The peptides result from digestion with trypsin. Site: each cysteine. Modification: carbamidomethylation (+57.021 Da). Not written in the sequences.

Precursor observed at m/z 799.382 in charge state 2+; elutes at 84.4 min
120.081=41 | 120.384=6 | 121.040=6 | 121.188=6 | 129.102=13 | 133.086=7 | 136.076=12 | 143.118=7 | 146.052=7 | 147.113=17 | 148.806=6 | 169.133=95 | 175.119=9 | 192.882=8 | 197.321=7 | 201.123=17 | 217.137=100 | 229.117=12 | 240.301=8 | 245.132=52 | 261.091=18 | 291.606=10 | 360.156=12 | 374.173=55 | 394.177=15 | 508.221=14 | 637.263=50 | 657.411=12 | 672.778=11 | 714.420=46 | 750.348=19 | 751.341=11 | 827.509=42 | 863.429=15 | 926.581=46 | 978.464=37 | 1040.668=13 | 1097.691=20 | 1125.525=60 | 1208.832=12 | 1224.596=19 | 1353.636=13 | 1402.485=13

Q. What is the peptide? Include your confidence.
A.
1) LMEVFDLIENSCK - 0.99

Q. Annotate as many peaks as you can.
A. {"y1": 147.113, "y3": 394.177, "y4": 508.221, "y5": 637.263, "y6": 750.348, "y7": 863.429, "y8": 978.464, "y9": 1125.525, "y10": 1224.596, "y11": 1353.636, "b2": 245.132, "b3": 374.173, "y1-H2O": 129.102, "a2": 217.137, "int(EV-CO)": 201.123, "int(EV)": 229.117, "int(ME)": 261.091, "F immonium": 120.081}

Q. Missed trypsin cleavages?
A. No, none.

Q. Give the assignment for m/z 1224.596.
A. Peak m/z 1224.596 -> y10: the last 10 residues (VFDLIENSCK), charge 1+.